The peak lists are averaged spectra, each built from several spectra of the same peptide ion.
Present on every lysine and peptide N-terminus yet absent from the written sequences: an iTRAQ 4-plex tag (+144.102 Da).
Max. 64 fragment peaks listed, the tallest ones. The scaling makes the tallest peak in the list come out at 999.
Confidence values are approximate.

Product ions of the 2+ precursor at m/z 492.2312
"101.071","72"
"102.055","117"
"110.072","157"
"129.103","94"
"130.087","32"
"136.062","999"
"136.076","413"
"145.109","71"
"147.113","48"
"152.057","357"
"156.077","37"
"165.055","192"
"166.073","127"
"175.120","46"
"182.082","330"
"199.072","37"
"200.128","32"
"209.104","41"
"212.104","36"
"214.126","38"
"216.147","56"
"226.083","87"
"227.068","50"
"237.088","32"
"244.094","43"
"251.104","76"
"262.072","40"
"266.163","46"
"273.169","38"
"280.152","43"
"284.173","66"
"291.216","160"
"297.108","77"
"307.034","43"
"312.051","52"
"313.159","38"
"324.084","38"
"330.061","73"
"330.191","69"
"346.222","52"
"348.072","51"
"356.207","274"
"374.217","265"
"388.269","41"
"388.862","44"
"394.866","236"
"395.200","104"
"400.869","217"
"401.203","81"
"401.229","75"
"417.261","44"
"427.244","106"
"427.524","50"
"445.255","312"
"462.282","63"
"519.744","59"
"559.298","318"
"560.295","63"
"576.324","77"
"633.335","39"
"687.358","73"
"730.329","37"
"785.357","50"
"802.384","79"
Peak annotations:
ion	m/z
imm. Y	136.076
y1	182.082
b5	559.298
b4	445.255
b3-H2O	356.207
b3	374.217
b4-H2O	427.244
b7	802.384
y2	297.108
b6	687.358
imm. Q	101.071
whole tag	145.109
b5 13C	560.295
b1	216.147
a3	346.222
b7-NH3	785.357
a4	417.261
b2	273.169
Candidate: AGTANQDY
Probability: 99%
Other possibilities: nothing close
Molecular formula: C38[13C]3H62N11[15N]O16
Explained intensity: 37%

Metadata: Species: Plasmodium falciparum. Fragmented by HCD.